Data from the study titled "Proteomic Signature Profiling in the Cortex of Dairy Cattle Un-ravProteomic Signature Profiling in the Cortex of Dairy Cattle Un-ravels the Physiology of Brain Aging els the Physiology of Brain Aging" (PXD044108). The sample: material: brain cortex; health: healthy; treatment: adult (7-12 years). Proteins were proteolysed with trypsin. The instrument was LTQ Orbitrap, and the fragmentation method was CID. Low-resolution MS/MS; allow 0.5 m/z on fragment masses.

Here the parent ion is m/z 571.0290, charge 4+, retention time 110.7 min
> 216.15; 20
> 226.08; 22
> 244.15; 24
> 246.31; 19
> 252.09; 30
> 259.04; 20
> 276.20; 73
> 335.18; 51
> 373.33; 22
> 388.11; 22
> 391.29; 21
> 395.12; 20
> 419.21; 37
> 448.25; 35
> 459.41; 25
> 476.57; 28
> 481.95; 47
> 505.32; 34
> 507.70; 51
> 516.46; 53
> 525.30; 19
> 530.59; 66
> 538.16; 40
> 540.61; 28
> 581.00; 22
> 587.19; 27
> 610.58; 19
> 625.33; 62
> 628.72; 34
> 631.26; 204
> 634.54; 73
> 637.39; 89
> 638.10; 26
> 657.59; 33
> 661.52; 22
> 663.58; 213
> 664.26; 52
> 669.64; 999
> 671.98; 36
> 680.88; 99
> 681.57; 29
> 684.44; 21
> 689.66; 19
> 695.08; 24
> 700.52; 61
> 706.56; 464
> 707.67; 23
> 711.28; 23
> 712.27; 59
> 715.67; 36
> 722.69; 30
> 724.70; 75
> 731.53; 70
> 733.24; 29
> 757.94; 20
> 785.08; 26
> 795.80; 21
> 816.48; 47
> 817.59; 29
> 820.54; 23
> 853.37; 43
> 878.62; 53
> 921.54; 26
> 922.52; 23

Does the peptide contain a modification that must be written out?
No reportable modification.

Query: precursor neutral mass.
Neutral mass = 4 × (m/z − 1.00728) = 2280.087 Da.

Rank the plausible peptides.
FQDWDKTSLENTFIHNTGK (prob. 0.99)

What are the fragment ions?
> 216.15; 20 [?]
> 226.08; 22 [?]
> 244.15; 24 [?]
> 246.31; 19 [?]
> 252.09; 30 [?]
> 259.04; 20 [?]
> 276.20; 73 [b(2)]
> 335.18; 51 [?]
> 373.33; 22 [?]
> 388.11; 22 [?]
> 391.29; 21 [b(3)]
> 395.12; 20 [?]
> 419.21; 37 [y(4)]
> 448.25; 35 [?]
> 459.41; 25 [?]
> 476.57; 28 [?]
> 481.95; 47 [?]
> 505.32; 34 [?]
> 507.70; 51 [?]
> 516.46; 53 [y(9)²⁺]
> 525.30; 19 [?]
> 530.59; 66 [?]
> 538.16; 40 [?]
> 540.61; 28 [?]
> 581.00; 22 [?]
> 587.19; 27 [?]
> 610.58; 19 [?]
> 625.33; 62 [?]
> 628.72; 34 [?]
> 631.26; 204 [y(16)³⁺]
> 634.54; 73 [?]
> 637.39; 89 [y(11)²⁺]
> 638.10; 26 [?]
> 657.59; 33 [?]
> 661.52; 22 [?]
> 663.58; 213 [y(17)-H2O³⁺]
> 664.26; 52 [?]
> 669.64; 999 [y(6) or y(17)³⁺]
> 671.98; 36 [?]
> 680.88; 99 [y(12)²⁺]
> 681.57; 29 [?]
> 684.44; 21 [?]
> 689.66; 19 [?]
> 695.08; 24 [?]
> 700.52; 61 [?]
> 706.56; 464 [?]
> 707.67; 23 [?]
> 711.28; 23 [?]
> 712.27; 59 [?]
> 715.67; 36 [?]
> 722.69; 30 [?]
> 724.70; 75 [?]
> 731.53; 70 [y(13)²⁺]
> 733.24; 29 [?]
> 757.94; 20 [?]
> 785.08; 26 [?]
> 795.80; 21 [?]
> 816.48; 47 [y(7)]
> 817.59; 29 [y(7) 13C]
> 820.54; 23 [b(6)]
> 853.37; 43 [?]
> 878.62; 53 [?]
> 921.54; 26 [b(7)]
> 922.52; 23 [?]

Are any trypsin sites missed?
1 found, after K6.

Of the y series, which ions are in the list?
y4, y7, y9, y11, y12, y13 and y16.

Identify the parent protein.
Receptor-type tyrosine-protein phosphatase zeta (PTPRZ1, F1MGK5), residues 82 to 100.

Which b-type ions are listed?
b2, b3, b6 and b7.